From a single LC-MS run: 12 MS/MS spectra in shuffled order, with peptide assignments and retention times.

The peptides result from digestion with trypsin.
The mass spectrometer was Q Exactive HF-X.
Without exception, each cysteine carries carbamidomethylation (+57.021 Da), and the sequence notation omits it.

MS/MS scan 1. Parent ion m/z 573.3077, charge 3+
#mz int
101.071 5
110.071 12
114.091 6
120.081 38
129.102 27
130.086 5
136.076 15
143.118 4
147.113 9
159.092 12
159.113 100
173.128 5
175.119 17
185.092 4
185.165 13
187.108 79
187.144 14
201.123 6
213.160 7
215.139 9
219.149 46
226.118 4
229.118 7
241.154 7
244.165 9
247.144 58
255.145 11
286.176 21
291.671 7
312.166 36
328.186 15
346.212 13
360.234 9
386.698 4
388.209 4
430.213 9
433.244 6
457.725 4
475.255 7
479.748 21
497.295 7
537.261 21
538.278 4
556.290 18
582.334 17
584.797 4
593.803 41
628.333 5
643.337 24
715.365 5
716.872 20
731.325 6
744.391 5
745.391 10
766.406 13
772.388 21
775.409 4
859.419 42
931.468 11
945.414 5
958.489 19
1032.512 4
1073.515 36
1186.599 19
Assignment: SVVFVIDVSGSMHGRK
Estimated confidence: firm, 99%
Interpreted peaks: 110.071 Imm-H | 120.081 Imm-F | 129.102 y1-H2O+ | 130.086 y1-NH3+ | 147.113 y1+ | 159.113 a2+ | 185.165 internal-VI-CO | 187.108 b2+ | 201.123 internal-ID-CO | 213.160 internal-VI | 219.149 internal-VF-CO | 229.118 internal-ID | 247.144 internal-VF | 286.176 b3+ | 328.186 internal-VID | 346.212 internal-VVF | 360.234 y3+ | 386.698 y7++ | 430.213 y8++ | 433.244 b4+ | 475.255 internal-FVID | 479.748 y9++ | 497.295 y4+ | 537.261 y10++ | 584.797 y11-H2O++ | 593.803 y11++ | 628.333 y5+ | 643.337 y12++ | 715.365 y6+ | 716.872 y13++ | 766.406 y14++ | 772.388 y7+ | 859.419 y8+ | 958.489 y9+ | 1073.515 y10+ | 1186.599 y11+
tR = 35.8 min

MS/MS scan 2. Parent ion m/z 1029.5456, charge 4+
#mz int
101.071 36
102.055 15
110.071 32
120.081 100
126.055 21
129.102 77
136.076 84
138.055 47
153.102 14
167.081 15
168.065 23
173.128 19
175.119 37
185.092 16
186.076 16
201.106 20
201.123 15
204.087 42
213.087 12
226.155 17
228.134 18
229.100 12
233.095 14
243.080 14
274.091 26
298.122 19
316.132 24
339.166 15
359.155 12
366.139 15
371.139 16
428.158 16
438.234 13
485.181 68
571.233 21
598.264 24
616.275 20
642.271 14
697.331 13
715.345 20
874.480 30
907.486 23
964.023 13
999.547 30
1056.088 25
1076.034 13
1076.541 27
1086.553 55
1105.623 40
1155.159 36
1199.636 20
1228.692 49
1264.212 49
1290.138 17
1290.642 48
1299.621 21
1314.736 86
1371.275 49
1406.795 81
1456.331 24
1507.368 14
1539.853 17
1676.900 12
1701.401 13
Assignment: EMQGGLVGSDETVALTAFVVIALHHGLAVLPDKNSEQLR
Estimated confidence: firm, 99%
Interpreted peaks: 101.071 Imm-Q | 102.055 a1+ | 110.071 Imm-H | 120.081 Imm-F | 173.128 internal-TV-CO | 175.119 y1+ | 185.092 internal-PD-CO | 201.123 internal-TV | 213.087 internal-PD | 228.134 internal-GGL | 233.095 a2+ | 243.080 b2-H2O+ | 359.155 internal-VGSD | 371.139 b3-H2O+ | 428.158 b4-H2O+ | 485.181 b5-H2O+ | 598.264 b6-H2O+ | 616.275 b6+ | 697.331 b7-H2O+ | 715.345 b7+ | 874.480 y7+ | 907.486 y16++ | 964.023 y17++ | 999.547 y18++ | 1056.088 y19++ | 1086.553 y9+ | 1105.623 y20++ | 1155.159 y21++ | 1199.636 y10+ | 1228.692 y22++ | 1264.212 y23++ | 1314.736 y24++ | 1371.275 y25++ | 1406.795 y26++ | 1456.331 y27++ | 1539.853 y14+ | 1676.900 y15+
tR = 68.5 min

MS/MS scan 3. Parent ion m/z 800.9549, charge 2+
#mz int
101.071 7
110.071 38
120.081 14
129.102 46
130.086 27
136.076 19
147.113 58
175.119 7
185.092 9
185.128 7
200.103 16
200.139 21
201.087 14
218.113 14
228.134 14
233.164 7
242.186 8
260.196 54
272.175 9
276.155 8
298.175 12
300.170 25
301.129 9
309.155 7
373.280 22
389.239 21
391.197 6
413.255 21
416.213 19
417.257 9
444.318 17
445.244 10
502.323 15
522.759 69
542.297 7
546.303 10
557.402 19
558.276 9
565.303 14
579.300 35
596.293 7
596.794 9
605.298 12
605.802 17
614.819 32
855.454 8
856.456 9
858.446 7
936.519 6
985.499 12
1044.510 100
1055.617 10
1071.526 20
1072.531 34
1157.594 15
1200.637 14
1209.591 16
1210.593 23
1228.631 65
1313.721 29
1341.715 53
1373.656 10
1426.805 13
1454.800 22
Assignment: LFREPSQADIALLK
Estimated confidence: firm, 99%
Interpreted peaks: 101.071 Imm-Q | 120.081 Imm-F | 129.102 y1-H2O+ | 130.086 y1-NH3+ | 147.113 y1+ | 185.092 internal-PS | 185.128 internal-IA | 200.103 internal-QA | 233.164 a2+ | 242.186 y2-H2O+ | 260.196 y2+ | 373.280 y3+ | 417.257 b3+ | 444.318 y4+ | 522.759 b9++ | 546.303 b4+ | 557.402 y5+ | 579.300 b10++ | 614.819 b11++ | 858.446 b7+ | 1044.510 b9+ | 1055.617 y10+ | 1157.594 b10+ | 1200.637 a11+ | 1228.631 b11+ | 1313.721 a12+ | 1341.715 b12+ | 1426.805 a13+ | 1454.800 b13+
tR = 42.1 min

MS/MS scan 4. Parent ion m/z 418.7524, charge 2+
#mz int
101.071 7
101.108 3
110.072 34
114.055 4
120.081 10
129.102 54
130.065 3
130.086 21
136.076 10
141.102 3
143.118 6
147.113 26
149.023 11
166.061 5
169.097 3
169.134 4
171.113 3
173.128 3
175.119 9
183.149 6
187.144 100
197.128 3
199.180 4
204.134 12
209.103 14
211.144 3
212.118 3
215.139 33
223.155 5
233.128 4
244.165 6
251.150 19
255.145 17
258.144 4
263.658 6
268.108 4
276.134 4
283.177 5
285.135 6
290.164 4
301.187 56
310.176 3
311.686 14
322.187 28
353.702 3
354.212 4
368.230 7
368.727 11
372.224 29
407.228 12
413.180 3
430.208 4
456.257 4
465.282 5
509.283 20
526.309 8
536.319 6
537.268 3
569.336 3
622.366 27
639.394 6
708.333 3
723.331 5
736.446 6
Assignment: TLLHAPGK
Estimated confidence: firm, 99%
Interpreted peaks: 101.108 Imm-K | 110.072 Imm-H | 129.102 y1-H2O+ | 130.086 y1-NH3+ | 141.102 internal-AP-CO | 147.113 y1+ | 169.097 internal-AP | 187.144 a2+ | 197.128 b2-H2O+ | 204.134 y2+ | 209.103 internal-HA | 215.139 b2+ | 223.155 internal-LH-CO | 251.150 internal-LH | 255.145 y5++ | 283.177 y3-H2O+ | 301.187 y3+ | 311.686 y6++ | 322.187 internal-LHA | 354.212 y4-H2O+ | 368.230 y7++ | 372.224 y4+ | 465.282 b4+ | 509.283 y5+ | 536.319 b5+ | 622.366 y6+
tR = 17.3 min

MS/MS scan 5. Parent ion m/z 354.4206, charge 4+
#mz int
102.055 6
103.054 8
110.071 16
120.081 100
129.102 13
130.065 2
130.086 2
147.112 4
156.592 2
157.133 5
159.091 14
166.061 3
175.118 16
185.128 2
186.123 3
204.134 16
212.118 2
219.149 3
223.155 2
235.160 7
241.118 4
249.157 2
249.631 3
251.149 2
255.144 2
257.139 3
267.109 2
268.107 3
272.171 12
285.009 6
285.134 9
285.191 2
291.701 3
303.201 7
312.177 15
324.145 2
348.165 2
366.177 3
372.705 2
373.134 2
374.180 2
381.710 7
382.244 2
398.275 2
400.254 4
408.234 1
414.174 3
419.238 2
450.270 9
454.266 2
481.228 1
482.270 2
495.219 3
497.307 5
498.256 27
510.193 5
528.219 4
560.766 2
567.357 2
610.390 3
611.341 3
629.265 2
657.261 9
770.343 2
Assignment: FFHENEIWHR
Estimated confidence: firm, 99%
Interpreted peaks: 102.055 Imm-E | 110.071 Imm-H | 120.081 Imm-F | 156.592 y2++ | 159.091 Imm-W | 175.118 y1+ | 241.118 y3-NH3++ | 249.631 y3++ | 257.139 internal-FH-CO | 267.109 internal-HE | 285.134 internal-FH | 312.177 y2+ | 324.145 internal-WH | 373.134 internal-ENE | 374.180 y8+++ | 414.174 internal-FHE | 481.228 y3-NH3+ | 498.256 y3+ | 510.193 internal-HENE | 528.219 internal-FHEN | 560.766 y8++ | 611.341 y4+
tR = 27.1 min

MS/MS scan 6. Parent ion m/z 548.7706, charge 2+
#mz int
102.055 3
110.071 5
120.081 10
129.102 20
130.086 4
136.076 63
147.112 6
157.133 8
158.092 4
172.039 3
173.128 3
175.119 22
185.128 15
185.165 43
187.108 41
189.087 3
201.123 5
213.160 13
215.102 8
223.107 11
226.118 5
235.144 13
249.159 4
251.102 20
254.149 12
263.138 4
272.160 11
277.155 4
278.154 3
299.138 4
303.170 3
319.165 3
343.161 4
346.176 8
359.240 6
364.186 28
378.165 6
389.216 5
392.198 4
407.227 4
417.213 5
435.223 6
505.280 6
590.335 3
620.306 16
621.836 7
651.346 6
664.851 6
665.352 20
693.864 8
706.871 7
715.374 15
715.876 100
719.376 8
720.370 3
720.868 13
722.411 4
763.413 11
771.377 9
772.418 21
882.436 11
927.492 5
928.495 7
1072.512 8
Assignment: DVYVDLNMK
Estimated confidence: firm, 99%
Interpreted peaks: 129.102 y1-H2O+ | 130.086 y1-NH3+ | 136.076 Imm-Y | 147.112 y1+ | 187.108 a2+ | 215.102 b2+ | 278.154 y2+ | 343.161 internal-DLN | 378.165 b3+ | 392.198 y3+ | 505.280 y4+ | 620.306 y5+ | 719.376 y6+ | 882.436 y7+
tR = 40.4 min

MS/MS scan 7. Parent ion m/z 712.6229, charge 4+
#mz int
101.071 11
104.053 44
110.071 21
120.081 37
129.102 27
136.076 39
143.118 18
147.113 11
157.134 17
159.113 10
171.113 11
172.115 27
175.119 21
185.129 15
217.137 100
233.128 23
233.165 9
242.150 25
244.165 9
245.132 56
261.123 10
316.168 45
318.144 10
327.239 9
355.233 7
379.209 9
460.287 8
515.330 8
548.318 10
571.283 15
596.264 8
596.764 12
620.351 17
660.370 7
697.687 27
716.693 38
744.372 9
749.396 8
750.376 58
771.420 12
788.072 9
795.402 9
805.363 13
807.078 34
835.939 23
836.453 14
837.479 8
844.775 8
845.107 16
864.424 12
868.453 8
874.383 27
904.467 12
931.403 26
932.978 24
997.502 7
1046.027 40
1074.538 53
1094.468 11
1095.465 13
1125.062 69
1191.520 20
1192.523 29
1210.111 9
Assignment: MLALGITGPEGHELSRPEAVEAEATLR
Estimated confidence: firm, 99%
Interpreted peaks: 104.053 Imm-M | 110.071 Imm-H | 143.118 internal-LG-CO | 157.134 internal-LA-CO | 171.113 internal-LG | 175.119 y1+ | 185.129 internal-LA | 217.137 a2+ | 242.150 internal-ALG | 245.132 b2+ | 316.168 b3+ | 355.233 internal-LALG | 460.287 y4+ | 660.370 y6+ | 697.687 y19+++ | 716.693 y20+++ | 750.376 y21+++ | 771.420 y14++ | 788.072 y22+++ | 807.078 y23+++ | 835.939 y15++ | 844.775 y24+++ | 845.107 y24+++ 13C | 868.453 y25+++ | 904.467 y16++ | 932.978 y17++ | 997.502 y18++ | 1046.027 y19++ | 1074.538 y20++ | 1125.062 y21++ | 1210.111 y23++
tR = 47.0 min

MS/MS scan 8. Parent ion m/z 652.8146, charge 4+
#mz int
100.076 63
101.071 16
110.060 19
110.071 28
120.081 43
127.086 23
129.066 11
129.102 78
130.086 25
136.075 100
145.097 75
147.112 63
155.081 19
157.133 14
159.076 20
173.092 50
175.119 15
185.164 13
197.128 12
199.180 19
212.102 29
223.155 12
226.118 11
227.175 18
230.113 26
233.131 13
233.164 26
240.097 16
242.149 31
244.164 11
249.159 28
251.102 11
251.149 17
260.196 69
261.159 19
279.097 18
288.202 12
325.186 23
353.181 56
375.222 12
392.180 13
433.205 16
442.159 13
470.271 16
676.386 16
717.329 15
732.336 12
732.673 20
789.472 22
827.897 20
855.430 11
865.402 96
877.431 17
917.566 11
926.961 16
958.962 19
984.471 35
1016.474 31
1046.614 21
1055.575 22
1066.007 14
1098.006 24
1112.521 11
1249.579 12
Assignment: ATGALYDYVNKYHQEYM(ox)GLDLK
Estimated confidence: firm, 99%
Interpreted peaks: 101.071 Imm-Q | 110.071 Imm-H | 129.066 internal-GA | 129.102 y1-H2O+ | 130.086 y1-NH3+ | 136.075 Imm-Y | 145.097 a2+ | 147.112 y1+ | 155.081 b2-H2O+ | 159.076 internal-TG | 173.092 b2+ | 212.102 b3-H2O+ | 230.113 b3+ | 242.149 internal-GAL | 251.102 internal-YD-CO | 260.196 y2+ | 279.097 internal-YD | 375.222 y3+ | 392.180 internal-LYD | 442.159 internal-YDY | 732.336 y17+++ | 732.673 y17+++ 13C | 827.897 y13++ | 855.430 y7+ | 877.431 y14++ | 984.471 y8+ | 1016.474 y16++ | 1066.007 y17-CH4SO++ | 1098.006 y17++ | 1112.521 y9+ | 1249.579 y10+
tR = 47.4 min

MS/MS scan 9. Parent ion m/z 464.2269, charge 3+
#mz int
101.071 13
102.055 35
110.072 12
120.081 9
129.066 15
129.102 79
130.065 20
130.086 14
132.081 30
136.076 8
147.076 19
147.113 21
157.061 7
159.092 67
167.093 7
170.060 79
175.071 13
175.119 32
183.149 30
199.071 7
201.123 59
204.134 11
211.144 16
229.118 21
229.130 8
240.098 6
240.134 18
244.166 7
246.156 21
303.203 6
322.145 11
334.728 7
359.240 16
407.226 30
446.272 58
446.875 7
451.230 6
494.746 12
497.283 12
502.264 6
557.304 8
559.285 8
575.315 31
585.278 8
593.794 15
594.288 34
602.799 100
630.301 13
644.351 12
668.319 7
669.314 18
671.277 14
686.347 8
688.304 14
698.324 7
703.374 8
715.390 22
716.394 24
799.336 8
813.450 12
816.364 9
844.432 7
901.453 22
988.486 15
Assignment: WSREEQESLAR
Estimated confidence: firm, 99%
Interpreted peaks: 101.071 Imm-Q | 102.055 Imm-E | 159.092 Imm-W | 175.119 y1+ | 229.130 y2-NH3+ | 246.156 y2+ | 359.240 y3+ | 446.272 y4+ | 557.304 y5-H2O+ | 559.285 y9++ | 575.315 y5+ | 593.794 y10-H2O++ | 594.288 y10-NH3++ | 602.799 y10++ | 671.277 b5-NH3+ | 686.347 y6-NH3+ | 688.304 b5+ | 703.374 y6+ | 799.336 b6-NH3+ | 816.364 b6+
tR = 18.3 min

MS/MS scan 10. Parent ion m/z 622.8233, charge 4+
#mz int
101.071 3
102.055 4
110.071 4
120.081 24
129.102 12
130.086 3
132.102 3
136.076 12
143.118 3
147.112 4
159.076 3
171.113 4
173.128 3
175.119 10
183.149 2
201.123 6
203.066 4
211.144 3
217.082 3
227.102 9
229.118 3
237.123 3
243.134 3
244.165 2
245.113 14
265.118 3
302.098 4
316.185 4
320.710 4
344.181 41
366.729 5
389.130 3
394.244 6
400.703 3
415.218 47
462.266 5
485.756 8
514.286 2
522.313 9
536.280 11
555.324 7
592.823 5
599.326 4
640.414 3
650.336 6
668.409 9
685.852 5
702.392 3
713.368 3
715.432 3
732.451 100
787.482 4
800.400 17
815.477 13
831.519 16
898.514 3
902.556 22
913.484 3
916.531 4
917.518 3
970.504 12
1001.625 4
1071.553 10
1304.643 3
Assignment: LGIRDIFTSDADLTGISNHSSIR
Estimated confidence: firm, 99%
Interpreted peaks: 110.071 Imm-H | 120.081 Imm-F | 143.118 a2+ | 171.113 b2+ | 175.119 y1+ | 302.098 internal-DAD | 389.130 internal-SDAD | 400.703 y7++ | 462.266 y4+ | 485.756 y9++ | 536.280 y10++ | 555.324 b5+ | 592.823 y11++ | 599.326 y5+ | 640.414 a6+ | 650.336 y12++ | 668.409 b6+ | 685.852 y13++ | 713.368 y6+ | 787.482 a7+ | 800.400 y7+ | 815.477 b7+ | 898.514 b8-H2O+ | 913.484 y8+ | 916.531 b8+ | 970.504 y9+ | 1071.553 y10+ | 1304.643 b12+
tR = 53.1 min

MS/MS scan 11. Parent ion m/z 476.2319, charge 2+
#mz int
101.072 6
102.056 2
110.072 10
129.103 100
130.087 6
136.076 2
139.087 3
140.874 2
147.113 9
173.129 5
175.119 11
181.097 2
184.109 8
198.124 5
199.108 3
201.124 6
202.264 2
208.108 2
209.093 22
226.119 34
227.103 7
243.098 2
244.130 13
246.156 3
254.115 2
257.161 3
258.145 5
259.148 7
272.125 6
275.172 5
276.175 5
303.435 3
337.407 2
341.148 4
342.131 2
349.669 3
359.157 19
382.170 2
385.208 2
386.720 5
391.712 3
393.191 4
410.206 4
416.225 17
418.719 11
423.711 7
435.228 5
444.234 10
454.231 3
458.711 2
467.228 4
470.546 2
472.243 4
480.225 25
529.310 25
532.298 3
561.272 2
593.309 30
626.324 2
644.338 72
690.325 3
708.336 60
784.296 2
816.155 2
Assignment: DKDLSM(ox)AR
Estimated confidence: firm, 99%
Interpreted peaks: 175.119 y1+ | 226.119 b2-H2O+ | 227.103 b2-NH3+ | 244.130 b2+ | 246.156 y2+ | 341.148 b3-H2O+ | 342.131 b3-NH3+ | 359.157 b3+ | 386.720 y7-CH4SO++ | 393.191 y3+ | 410.206 y7-NH3++ | 416.225 y4-CH4SO+ | 418.719 y7++ | 444.234 prec-CH4SO++ | 454.231 b4-H2O+ | 467.228 prec-H2O++ | 472.243 b4+ | 480.225 y4+ | 529.310 y5-CH4SO+ | 593.309 y5+ | 644.338 y6-CH4SO+ | 690.325 y6-H2O+ | 708.336 y6+
tR = 12.9 min

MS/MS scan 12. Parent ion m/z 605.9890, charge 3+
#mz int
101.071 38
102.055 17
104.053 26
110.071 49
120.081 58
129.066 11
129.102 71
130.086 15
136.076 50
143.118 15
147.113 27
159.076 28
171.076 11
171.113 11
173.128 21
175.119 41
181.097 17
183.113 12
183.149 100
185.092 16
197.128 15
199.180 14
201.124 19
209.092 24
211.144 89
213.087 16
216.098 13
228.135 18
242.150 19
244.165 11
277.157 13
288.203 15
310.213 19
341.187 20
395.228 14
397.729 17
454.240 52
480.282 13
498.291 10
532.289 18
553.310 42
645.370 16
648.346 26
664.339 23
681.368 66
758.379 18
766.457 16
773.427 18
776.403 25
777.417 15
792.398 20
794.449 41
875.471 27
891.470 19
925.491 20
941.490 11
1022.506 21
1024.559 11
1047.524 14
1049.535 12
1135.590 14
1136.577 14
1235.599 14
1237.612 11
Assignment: RAPEVQLM(ox)VQSSWLR
Estimated confidence: good, 95%
Interpreted peaks: 101.071 Imm-Q | 102.055 Imm-E | 104.053 Imm-M | 175.119 y1+ | 277.157 b5++ | 288.203 y2+ | 341.187 b6++ | 397.729 b7++ | 454.240 b4+ | 553.310 b5+ | 648.346 y5+ | 664.339 b6-NH3+ | 681.368 b6+ | 766.457 a7+ | 776.403 y6+ | 777.417 b7-NH3+ | 794.449 b7+ | 875.471 y7+ | 941.490 b8+ | 1022.506 y8+ | 1135.590 y9+
tR = 49.7 min